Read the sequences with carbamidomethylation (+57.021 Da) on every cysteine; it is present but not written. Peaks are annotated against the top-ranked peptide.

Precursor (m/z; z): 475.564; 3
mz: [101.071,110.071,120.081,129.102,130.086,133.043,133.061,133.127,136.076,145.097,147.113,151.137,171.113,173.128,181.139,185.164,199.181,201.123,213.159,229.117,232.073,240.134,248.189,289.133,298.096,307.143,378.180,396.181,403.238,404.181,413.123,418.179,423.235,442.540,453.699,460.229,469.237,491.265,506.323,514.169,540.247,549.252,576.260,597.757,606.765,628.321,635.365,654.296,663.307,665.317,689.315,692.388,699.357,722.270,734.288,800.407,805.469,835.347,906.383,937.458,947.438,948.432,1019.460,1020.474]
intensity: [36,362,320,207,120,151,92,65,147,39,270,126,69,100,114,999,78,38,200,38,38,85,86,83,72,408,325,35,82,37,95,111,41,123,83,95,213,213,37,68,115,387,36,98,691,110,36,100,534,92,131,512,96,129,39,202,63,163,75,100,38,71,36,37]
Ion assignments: 110.07 [immonium H], 129.10 [y1-H2O], 130.09 [y1-NH3], 133.04 [immonium C(cam)], 147.11 [y1], 185.16 [a2], 201.12 [internal LD-CO], 213.16 [b2], 229.12 [internal LD], 232.07 [internal AC], 289.13 [y2-H2O], 298.10 [internal CH], 307.14 [y2], 378.18 [y3], 413.12 [internal DCH], 423.24 [internal TAHI], 442.54 [y11³⁺], 460.23 [y8-H2O²⁺], 469.24 [y8²⁺], 491.27 [y4], 514.17 [internal DCHT], 540.25 [y9-H2O²⁺], 549.25 [y9²⁺], 597.76 [y10-H2O²⁺], 606.77 [y10²⁺], 628.32 [y5], 654.30 [y11-H2O²⁺], 663.31 [y11²⁺], 699.36 [y6], 800.41 [y7], 937.46 [y8]
Sequence: VLDCHTAHIACK (tentative); VIDCHTAHIACK (tentative)

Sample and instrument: Species of origin: Homo sapiens. Sample conditions: strain: HCA2-hTert; material: primary fibroblasts; genotype: ATG5 knockout; treatment: heavy SILAC labeling (13C6 Arg, 13C6 Lys); time: 4 days of labeling; medium: SILAC MEM with 15% dialyzed FBS; setting: confluent quiescent culture; fraction: 8. Precursors were fragmented using HCD.